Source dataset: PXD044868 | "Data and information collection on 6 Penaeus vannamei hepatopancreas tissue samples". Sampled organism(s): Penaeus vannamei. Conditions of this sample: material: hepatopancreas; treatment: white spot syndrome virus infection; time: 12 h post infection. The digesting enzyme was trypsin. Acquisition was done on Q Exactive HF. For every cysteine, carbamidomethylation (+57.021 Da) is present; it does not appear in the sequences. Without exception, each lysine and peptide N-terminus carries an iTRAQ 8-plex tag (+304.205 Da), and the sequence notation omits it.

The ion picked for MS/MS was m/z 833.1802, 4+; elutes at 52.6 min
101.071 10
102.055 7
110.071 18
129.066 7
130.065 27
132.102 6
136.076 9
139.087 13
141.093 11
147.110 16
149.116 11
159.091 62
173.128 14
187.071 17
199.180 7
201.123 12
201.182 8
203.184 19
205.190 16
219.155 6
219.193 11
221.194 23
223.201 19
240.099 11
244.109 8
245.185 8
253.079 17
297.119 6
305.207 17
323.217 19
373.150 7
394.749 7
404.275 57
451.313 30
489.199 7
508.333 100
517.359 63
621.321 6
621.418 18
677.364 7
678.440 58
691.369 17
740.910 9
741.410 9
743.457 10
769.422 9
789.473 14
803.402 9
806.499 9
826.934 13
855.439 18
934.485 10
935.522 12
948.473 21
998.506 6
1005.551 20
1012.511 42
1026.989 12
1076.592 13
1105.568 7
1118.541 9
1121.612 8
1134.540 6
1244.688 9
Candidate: VLPEFDAPAHVGNGWQWGEEQGLGK 0.99
Monoisotopic mass: 3328.7090 Da; Explained intensity: 54%; Cleavages seen: 15 of 24; Protein: Beta-hexosaminidase (C4P6W6); Residues: 300-324; Species: Penaeus vannamei; Precursor neutral mass: 3328.692 Da
Fragment matches: 101.071 (imm. Q); 102.055 (imm. E); 110.071 (imm. H); 159.091 (imm. W); 187.071 (int. DA); 244.109 (int. GW); 373.150 (int. WGE); 404.275 (b1); 451.313 (y1); 508.333 (y2); 517.359 (b2); 621.418 (y3); 678.440 (y4); 691.369 (b10^2+); 740.910 (b11^2+); 741.410 (b11^2+ M+1); 743.457 (b4); 769.422 (b12^2+); 789.473 (y5-NH3); 806.499 (y5); 1005.551 (b6); 1076.592 (b7); 1118.541 (y18-H2O^2+); 1121.612 (y8); 1244.688 (b9)